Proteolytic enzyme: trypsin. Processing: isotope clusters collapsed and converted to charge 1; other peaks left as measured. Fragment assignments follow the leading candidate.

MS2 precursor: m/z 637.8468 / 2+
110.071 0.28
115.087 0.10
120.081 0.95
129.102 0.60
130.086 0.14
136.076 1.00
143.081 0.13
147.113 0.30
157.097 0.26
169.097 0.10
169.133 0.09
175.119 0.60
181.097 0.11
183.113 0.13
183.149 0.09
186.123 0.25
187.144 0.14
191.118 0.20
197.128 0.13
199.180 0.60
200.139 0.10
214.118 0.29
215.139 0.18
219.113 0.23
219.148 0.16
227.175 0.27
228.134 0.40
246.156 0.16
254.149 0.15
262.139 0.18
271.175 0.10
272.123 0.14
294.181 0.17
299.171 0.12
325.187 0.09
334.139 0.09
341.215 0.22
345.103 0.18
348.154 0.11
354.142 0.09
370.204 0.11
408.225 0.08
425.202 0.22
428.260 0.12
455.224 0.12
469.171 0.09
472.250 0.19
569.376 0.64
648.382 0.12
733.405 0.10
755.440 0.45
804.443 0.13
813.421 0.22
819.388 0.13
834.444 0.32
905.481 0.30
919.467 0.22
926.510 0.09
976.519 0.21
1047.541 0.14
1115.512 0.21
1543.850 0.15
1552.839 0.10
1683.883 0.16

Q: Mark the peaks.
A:
| m/z | ion |
|---|---|
| 175.12 | y1 |
| 648.38 | y5 |
| 834.44 | y7 |
| 905.48 | y8 |
| 976.52 | y9 |
| 157.10 | b2 |
| 228.13 | b3 |
| 299.17 | b4 |
| 370.20 | b5 |
| 129.10 | a2 |
| 200.14 | a3 |
| 271.18 | a4 |
| 214.12 | int. AAA |
| 334.14 | int. GEF |
| 120.08 | imm(F) |

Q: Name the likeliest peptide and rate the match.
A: GVAAAAGEFLNVR
Probability: 99%
Runners-up: n/a

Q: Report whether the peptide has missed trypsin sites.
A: It has none.

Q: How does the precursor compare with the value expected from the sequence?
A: m/z calculated: 637.8462. Resulting error: +0.9 ppm.

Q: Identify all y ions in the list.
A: y1, y5, y7, y8 and y9.